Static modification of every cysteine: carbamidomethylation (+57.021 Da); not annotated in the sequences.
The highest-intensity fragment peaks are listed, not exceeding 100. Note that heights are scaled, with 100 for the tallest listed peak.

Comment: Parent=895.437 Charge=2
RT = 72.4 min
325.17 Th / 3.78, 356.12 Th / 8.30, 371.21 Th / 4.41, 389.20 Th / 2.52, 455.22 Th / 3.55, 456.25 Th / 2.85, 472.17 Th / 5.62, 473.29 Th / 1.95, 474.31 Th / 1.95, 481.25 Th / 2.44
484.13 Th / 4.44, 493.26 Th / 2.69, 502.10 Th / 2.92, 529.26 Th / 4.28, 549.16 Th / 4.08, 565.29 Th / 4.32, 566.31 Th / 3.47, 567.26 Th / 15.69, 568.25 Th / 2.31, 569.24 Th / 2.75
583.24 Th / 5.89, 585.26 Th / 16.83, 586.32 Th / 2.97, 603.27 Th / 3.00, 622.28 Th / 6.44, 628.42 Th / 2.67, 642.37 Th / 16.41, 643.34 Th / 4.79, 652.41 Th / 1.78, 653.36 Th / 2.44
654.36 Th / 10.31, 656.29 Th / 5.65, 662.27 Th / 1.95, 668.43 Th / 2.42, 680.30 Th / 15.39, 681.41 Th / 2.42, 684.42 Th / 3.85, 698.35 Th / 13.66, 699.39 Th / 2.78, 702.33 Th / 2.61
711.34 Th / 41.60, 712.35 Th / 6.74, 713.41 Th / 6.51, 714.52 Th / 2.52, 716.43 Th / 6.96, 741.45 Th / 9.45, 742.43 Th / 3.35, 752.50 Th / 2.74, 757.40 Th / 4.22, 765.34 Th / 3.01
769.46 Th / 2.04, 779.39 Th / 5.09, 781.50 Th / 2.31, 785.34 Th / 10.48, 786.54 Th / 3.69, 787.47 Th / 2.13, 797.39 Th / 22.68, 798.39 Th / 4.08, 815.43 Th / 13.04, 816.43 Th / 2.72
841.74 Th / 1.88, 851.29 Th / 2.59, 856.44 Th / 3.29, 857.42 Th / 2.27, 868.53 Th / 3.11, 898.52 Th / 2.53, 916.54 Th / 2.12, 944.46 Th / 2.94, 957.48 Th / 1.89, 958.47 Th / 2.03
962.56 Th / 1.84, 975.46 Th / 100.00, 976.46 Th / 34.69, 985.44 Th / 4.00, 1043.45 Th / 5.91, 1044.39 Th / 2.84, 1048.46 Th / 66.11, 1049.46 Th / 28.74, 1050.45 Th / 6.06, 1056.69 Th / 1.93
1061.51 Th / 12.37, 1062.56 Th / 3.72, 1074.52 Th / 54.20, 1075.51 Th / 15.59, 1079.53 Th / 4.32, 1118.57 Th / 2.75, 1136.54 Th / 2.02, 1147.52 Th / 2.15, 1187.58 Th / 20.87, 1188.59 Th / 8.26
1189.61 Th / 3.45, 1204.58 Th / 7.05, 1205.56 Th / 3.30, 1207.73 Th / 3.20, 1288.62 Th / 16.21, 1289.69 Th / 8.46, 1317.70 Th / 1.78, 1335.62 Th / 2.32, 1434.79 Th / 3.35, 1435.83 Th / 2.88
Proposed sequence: EGSDLTLVTYGAQVHEA - 99%
Modified residues: none
Chemical formula: C77H120N20O29
Monoisotopic mass: 1788.8530 Da
Share of listed intensity explained: 60%
Cleavages seen: 11 of 16
From protein: Pyruvate dehydrogenase (Lipoamide) e1-beta chain (pdhB, Q601D8)
Protein positions: 206-222
Organism: Mesomycoplasma hyopneumoniae
Measured neutral mass: 1788.859 Da
Marked peaks:
y3	356.12
b4-18	371.21
b4	389.20
y4	455.22
b5-18	484.13
y5-18	565.29
y5	583.24
b6-18	585.26
b6-18+i	586.32
b6	603.27
y6	654.36
b7-18	698.35
b7-18+i	699.39
y7	711.34
y7+i	712.35
b7	716.43
b8-18	797.39
b8-18+i	798.39
b8	815.43
b8+i	816.43
y8-18	856.44
b9-18	898.52
b9	916.54
y9-18	957.48
y9-17	958.47
y9	975.46
y9+i	976.46
b10-18	1061.51
b10-18+i	1062.56
y10	1074.52
y10+i	1075.51
b10	1079.53
b11-18	1118.57
b11	1136.54
y11	1187.58
y11+i	1188.59
b12	1207.73
y12	1288.62
y12+i	1289.69
b13-18	1317.70
b13	1335.62
b14	1434.79
b14+i	1435.83

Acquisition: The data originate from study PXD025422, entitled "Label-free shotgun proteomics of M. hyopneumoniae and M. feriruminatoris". Organisms in this study: Mesomycoplasma hyopneumoniae 232 and Mycoplasma feriruminatoris. Protein cleavage by trypsin. The peptide ions were fragmented by CID; the mass spectrometer was LTQ Orbitrap Velos. The fragment scans are low resolution (about ±0.5 m/z).